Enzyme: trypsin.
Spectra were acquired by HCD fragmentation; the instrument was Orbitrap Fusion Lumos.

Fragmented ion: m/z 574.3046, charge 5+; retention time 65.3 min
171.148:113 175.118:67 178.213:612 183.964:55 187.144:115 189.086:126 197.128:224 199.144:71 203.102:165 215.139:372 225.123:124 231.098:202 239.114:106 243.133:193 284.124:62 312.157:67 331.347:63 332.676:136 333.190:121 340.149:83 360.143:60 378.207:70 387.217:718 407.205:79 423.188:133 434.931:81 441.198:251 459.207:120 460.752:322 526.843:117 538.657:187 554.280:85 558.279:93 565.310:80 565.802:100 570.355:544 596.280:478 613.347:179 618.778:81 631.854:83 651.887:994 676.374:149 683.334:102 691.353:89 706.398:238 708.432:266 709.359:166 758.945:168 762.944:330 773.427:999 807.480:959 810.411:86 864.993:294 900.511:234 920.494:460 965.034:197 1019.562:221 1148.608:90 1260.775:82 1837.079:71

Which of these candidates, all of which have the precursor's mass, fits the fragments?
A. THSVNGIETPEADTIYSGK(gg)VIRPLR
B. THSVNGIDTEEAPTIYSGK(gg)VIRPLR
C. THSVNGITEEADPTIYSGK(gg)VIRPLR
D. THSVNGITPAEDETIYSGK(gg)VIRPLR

C
b and y ions matched to peaks: 11 for A, 12 for B, 15 for C and 12 for D.

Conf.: 0.99
Annotated peaks: 175.118: y1 | 239.114: b2 | 284.124: internal ADP | 360.143: internal TEE | 407.205: b4-H2O | 434.931: y10+++ | 526.843: y8++ | 538.657: y13+++ | 570.355: y9++ | 596.280: b6 | 618.778: b12-H2O++ | 651.887: y10++ | 691.353: b7-H2O | 708.432: y11++ | 709.359: b7 | 807.480: y13++ | 810.411: b8 | 864.993: y14++ | 900.511: y15++ | 965.034: y16++